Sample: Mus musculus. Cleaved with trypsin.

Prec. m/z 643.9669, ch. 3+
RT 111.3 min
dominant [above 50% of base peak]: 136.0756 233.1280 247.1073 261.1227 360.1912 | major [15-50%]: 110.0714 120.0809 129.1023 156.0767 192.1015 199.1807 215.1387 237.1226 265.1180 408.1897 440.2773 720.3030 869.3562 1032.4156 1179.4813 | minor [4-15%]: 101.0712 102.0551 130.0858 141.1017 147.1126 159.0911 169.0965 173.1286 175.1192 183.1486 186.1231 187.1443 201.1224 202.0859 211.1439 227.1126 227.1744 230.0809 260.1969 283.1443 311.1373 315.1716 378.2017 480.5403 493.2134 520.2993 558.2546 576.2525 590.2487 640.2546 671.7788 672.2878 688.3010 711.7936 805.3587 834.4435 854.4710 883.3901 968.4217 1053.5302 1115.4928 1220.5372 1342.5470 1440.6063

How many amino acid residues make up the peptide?
The peptide has 15 residues.

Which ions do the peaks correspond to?
y1: 156.0767
y2: 227.1126
y4: 493.2134
y4++: 247.1073
y5: 640.2546
y7: 869.3562
y8: 1032.4156
y9: 1179.4813
y9++: 590.2487
y10: 1342.5470
y10++: 671.7788
y11++: 720.3030
b2: 265.1180
b3: 378.2017
y5-CH4SO: 576.2525
y7-CH4SO: 805.3587
y8-CH4SO: 968.4217
y9-CH4SO: 1115.4928
y11-CH4SO++: 688.3010
y11-NH3++: 711.7936
b3-H2O: 360.1912
a2: 237.1226
internal LP-CO: 183.1486
internal TL-CO: 187.1443
internal LL-CO: 199.1807
internal LP: 211.1439
internal TL: 215.1387
internal LL: 227.1744
internal PY-CO: 233.1280
internal PY: 261.1227
internal YF-CO: 283.1443
internal YF: 311.1373
internal PYF: 408.1897
immonium Q: 101.0712
immonium E: 102.0551
immonium H: 110.0714
immonium F: 120.0809
immonium Y: 136.0756

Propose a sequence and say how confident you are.
1. YTLLPYFYTQM[Oxidation]HEAH, 98%

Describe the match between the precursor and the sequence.
Theoretical m/z 643.9662; mass error +1.1 ppm.

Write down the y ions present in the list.
y1, y2, y4, y5, y7, y8, y9, y10 and y11.